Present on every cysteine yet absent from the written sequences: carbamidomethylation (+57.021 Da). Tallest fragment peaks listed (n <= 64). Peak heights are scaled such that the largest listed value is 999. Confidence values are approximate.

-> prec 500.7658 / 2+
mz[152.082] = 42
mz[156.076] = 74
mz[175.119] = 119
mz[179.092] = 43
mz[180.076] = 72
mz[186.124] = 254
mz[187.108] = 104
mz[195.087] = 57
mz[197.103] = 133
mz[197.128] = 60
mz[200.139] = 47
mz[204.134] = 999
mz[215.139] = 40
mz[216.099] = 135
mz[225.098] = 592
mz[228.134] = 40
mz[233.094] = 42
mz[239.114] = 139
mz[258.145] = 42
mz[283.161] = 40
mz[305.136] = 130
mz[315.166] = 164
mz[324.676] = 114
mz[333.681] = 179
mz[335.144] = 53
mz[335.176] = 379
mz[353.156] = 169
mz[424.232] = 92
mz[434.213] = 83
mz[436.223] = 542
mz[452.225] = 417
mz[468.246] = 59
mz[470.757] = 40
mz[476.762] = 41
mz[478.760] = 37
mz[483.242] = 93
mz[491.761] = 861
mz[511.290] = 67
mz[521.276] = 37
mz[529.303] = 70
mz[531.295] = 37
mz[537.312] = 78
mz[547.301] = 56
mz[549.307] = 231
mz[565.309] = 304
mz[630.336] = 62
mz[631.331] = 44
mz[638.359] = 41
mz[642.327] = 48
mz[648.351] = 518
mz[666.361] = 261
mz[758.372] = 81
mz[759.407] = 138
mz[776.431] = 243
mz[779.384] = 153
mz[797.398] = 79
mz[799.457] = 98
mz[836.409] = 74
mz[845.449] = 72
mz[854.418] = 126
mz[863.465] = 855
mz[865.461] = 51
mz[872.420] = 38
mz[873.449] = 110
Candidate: HSQVITMGK - 0.99
Mods: none
Theoretical neutral mass: 999.5172 Da
Error: -0.1 ppm
Matched intensity: 84%
Cleavages seen: 8 of 8
Species: Aquifex aeolicus
Peptide ends: one end was not made by the enzyme
Residues whose order the peaks leave open: none
Fragment assignments:
mz[152.082] = 42 = ?
mz[156.076] = 74 = ?
mz[175.119] = 119 = ?
mz[179.092] = 43 = ?
mz[180.076] = 72 = ?
mz[186.124] = 254 = y2-H2O
mz[187.108] = 104 = y2-NH3
mz[195.087] = 57 = ?
mz[197.103] = 133 = a2
mz[197.128] = 60 = int. IT-H2O
mz[200.139] = 47 = int. QV-CO
mz[204.134] = 999 = y2
mz[215.139] = 40 = int. IT
mz[216.099] = 135 = int. SQ
mz[225.098] = 592 = b2
mz[228.134] = 40 = int. QV
mz[233.094] = 42 = int. TM
mz[239.114] = 139 = ?
mz[258.145] = 42 = ?
mz[283.161] = 40 = b5²⁺
mz[305.136] = 130 = ?
mz[315.166] = 164 = int. SQV
mz[324.676] = 114 = b6-H2O²⁺
mz[333.681] = 179 = b6²⁺
mz[335.144] = 53 = b3-H2O
mz[335.176] = 379 = y3
mz[353.156] = 169 = b3
mz[424.232] = 92 = a4
mz[434.213] = 83 = b4-H2O
mz[436.223] = 542 = y4
mz[452.225] = 417 = b4
mz[468.246] = 59 = ?
mz[470.757] = 40 = ?
mz[476.762] = 41 = ?
mz[478.760] = 37 = ?
mz[483.242] = 93 = ?
mz[491.761] = 861 = p-H2O²⁺
mz[511.290] = 67 = ?
mz[521.276] = 37 = ?
mz[529.303] = 70 = ?
mz[531.295] = 37 = y5-H2O
mz[537.312] = 78 = a5
mz[547.301] = 56 = b5-H2O
mz[549.307] = 231 = y5
mz[565.309] = 304 = b5
mz[630.336] = 62 = ?
mz[631.331] = 44 = ?
mz[638.359] = 41 = a6
mz[642.327] = 48 = ?
mz[648.351] = 518 = b6-H2O
mz[666.361] = 261 = b6
mz[758.372] = 81 = ?
mz[759.407] = 138 = y7-NH3
mz[776.431] = 243 = y7
mz[779.384] = 153 = b7-H2O
mz[797.398] = 79 = b7
mz[799.457] = 98 = ?
mz[836.409] = 74 = b8-H2O
mz[845.449] = 72 = y8-H2O
mz[854.418] = 126 = b8
mz[863.465] = 855 = y8
mz[865.461] = 51 = ?
mz[872.420] = 38 = ?
mz[873.449] = 110 = ?

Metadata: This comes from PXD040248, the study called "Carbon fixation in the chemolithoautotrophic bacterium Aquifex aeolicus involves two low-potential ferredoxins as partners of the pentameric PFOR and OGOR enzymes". The sample analysed here came from Aquifex aeolicus. The sample: strain: VF5; material: cells; medium: SME mineral medium with thiosulfate under H2/CO2; time: late exponential phase; extract: total protein extract (5% SDS), S-Trap digestion. Protein cleavage by trypsin. Recorded with HCD fragmentation (instrument: Q Exactive).